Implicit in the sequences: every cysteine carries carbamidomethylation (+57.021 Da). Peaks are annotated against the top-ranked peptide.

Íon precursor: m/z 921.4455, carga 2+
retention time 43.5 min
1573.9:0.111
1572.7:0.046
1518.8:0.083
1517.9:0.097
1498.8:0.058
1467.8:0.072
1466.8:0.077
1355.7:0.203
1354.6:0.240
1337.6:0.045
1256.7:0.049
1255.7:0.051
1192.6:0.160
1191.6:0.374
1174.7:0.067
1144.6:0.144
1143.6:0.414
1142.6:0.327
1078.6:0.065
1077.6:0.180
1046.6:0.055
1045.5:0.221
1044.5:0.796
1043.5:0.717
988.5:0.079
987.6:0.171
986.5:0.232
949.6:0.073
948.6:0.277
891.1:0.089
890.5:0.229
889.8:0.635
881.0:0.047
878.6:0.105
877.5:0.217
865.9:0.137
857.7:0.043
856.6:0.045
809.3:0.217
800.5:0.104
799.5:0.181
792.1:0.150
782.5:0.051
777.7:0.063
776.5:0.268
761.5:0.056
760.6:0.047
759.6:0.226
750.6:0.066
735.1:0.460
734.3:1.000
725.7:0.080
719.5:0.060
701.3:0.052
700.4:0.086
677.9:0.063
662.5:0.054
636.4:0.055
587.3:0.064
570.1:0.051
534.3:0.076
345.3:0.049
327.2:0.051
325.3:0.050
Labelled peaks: 345.3: y3 | 986.5: y8 | 1043.5: y9 | 1142.6: y10 | 1255.7: y11 | 1466.8: y13 | 734.3: y13++ | 587.3: b5 | 700.4: b6 | 799.5: b7 | 856.6: b8 | 327.2: y3-H2O | 782.5: b7-NH3 | 1191.6: a11 | 1354.6: a12 | 800.5: b7 isotope | 987.6: y8 isotope | 1256.7: y11 isotope | 1467.8: y13 isotope
Rank 1: IM(ox)DPNIVGPEHYDVAR (confidence 0.99)
PTMs: oxidation on M2
Molecular formula: C80H124N22O26S
Theoretical neutral mass: 1840.8778 Da
Precursor error: -0.7 ppm
Bonds covered: 6 of 15
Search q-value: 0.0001
Measured neutral mass: 1840.876 Da

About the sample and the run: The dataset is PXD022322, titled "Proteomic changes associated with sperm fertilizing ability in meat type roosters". Species: Gallus gallus. Conditions of this sample: material: spermatozoa. The proteins were cleaved with trypsin. Which instrument? LTQ Orbitrap Velos. Low-resolution MS/MS; allow 0.5 m/z on fragment masses.